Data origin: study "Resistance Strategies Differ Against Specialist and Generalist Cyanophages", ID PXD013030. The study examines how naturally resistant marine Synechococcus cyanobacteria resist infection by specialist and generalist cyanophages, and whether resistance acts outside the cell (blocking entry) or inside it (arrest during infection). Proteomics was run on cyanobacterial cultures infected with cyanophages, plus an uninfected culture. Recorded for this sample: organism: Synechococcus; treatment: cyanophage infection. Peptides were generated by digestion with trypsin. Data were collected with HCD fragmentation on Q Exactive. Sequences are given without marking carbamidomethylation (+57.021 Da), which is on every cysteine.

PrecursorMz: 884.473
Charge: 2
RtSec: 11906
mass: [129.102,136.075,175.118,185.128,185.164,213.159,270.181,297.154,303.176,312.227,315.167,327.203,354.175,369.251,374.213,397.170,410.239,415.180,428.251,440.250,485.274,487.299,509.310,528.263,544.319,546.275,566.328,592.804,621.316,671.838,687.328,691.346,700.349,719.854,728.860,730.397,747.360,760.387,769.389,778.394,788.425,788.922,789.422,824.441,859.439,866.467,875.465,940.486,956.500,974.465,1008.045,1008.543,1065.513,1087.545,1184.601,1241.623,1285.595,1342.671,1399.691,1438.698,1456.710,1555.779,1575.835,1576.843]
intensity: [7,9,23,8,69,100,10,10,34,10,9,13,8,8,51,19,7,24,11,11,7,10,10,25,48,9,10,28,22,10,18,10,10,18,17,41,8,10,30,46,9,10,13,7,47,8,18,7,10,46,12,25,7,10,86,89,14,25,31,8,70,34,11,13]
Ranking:
* LVVGGTGPLDEWGIAGAR - 0.99
Elemental formula: C79H126N22O24 | Calculated monoisotopic mass: 1766.9315 Da | Share of listed intensity explained: 76% | Bond coverage: 15 of 17 | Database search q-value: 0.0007 | Measured neutral mass: 1766.931 Da | Specificity: one end was not made by the enzyme | Residues whose order the peaks leave open: L1-V2, G16-A17
Marked peaks:
| m/z | ion |
|---|---|
| 213.159 | b2 |
| 1241.623 | y12 |
| 1184.601 | y11 |
| 1456.710 | y15 |
| 185.164 | a2 |
| 374.213 | y4 |
| 544.319 | y6 |
| 859.439 | y8 |
| 778.394 | y16 2+ |
| 974.465 | y9 |
| 730.397 | y7 |
| 1555.779 | y16 |
| 303.176 | y3 |
| 1399.691 | y14 |
| 769.389 | y16-H2O 2+ |
| 592.804 | y11 2+ |
| 1342.671 | y13 |
| 175.118 | y1 |
| 621.316 | y12 2+ |
| 719.854 | y15-H2O 2+ |
| 875.465 | parent-H2O 2+ |
| 728.860 | y15 2+ |
| 312.227 | b3 |
| 700.349 | y14 2+ |
| 487.299 | y5 |
| 691.346 | y14-H2O 2+ |
| 566.328 | b7-H2O |
| 671.838 | y13 2+ |
| 1087.545 | y10 |
| 509.310 | b6-H2O |
| 315.167 | internal-VGGT |
| 1438.698 | y15-H2O |
| 185.128 | internal-IA |
| 369.251 | b4 |